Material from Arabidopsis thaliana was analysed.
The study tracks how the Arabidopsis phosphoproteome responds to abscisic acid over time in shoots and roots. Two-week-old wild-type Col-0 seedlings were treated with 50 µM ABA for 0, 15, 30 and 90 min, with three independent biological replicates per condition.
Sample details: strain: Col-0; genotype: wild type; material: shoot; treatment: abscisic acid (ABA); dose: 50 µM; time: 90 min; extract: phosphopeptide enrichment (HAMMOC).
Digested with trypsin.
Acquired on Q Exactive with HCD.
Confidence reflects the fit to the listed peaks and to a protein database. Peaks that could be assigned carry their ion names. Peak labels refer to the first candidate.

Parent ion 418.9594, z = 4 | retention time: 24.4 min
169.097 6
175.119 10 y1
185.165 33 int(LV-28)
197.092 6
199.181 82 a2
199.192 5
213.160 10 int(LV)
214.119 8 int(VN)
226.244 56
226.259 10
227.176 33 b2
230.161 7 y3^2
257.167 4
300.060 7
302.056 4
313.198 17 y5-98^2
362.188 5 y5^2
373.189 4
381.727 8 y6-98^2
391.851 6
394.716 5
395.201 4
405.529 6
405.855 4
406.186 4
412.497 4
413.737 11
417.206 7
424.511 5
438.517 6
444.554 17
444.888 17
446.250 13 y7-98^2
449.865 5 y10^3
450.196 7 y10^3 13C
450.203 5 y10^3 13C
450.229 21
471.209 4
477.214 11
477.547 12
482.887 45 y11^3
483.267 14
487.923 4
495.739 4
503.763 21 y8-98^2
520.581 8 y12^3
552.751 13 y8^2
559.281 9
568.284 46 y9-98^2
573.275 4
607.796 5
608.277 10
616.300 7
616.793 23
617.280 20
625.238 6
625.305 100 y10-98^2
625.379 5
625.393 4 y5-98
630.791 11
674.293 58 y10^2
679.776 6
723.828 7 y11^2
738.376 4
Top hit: LLVNEDEHPS(ph)KRR
P(correct): 0.99
Modifications: phosphorylation on S10 | Monoisotopic mass: 1671.8094 Da | Precursor mass error: -0.5 ppm | Bond coverage: 7 of 12 | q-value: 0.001 | Observed mass: 1671.808 Da | Stretches of unproven order: N4-E5, D6-H8, P9-S10, K11-R12